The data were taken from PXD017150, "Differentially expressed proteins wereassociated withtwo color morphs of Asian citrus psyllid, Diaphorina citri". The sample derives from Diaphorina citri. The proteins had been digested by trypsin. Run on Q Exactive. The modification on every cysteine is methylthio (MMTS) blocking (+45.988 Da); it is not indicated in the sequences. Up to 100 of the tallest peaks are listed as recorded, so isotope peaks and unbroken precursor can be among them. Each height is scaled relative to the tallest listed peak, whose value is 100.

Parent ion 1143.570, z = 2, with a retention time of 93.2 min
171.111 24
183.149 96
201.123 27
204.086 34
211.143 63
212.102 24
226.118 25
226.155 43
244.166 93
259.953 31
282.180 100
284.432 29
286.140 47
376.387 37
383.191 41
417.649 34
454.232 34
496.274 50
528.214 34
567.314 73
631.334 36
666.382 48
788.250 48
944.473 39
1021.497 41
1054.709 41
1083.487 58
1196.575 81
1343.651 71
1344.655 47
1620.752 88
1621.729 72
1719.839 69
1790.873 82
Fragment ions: y2 at 244.166 | y9 at 1083.487 | y10 at 1196.575 | y11 at 1343.651 | y13 at 1620.752 | y14 at 1719.839 | y15 at 1790.873 | b2 at 171.111 | b3 at 286.140 | b4 at 383.191 | b5 at 496.274 | b6 at 567.314 | b7 at 666.382 | y2-H2O at 226.155 | PI-CO internal at 183.149 | PI internal at 211.143 | PIA internal at 282.180 | y11 M+1 at 1344.655
ID: LGDPIAVNYFLAEFDDYVPK - very high
Chemical formula: C109H156N22O32 | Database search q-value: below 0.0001 | Organism: Diaphorina citri